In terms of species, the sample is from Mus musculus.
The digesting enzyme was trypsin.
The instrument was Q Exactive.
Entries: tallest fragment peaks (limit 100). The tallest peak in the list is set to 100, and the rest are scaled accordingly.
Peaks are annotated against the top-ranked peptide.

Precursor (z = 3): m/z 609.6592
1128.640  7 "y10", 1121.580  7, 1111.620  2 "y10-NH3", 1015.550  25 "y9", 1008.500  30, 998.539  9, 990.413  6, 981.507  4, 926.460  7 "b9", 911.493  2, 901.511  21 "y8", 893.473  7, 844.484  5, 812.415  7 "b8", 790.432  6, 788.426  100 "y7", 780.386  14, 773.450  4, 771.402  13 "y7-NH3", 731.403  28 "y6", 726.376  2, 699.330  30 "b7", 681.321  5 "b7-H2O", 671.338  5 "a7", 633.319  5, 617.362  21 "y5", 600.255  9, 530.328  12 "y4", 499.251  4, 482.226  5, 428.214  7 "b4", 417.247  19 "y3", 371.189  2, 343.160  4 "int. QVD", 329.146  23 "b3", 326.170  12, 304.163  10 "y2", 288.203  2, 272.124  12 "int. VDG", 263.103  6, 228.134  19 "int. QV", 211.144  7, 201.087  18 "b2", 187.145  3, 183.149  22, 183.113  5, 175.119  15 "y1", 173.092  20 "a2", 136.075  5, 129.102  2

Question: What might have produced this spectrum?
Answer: AEQVDGVINLGNSLIER (confidence 99%)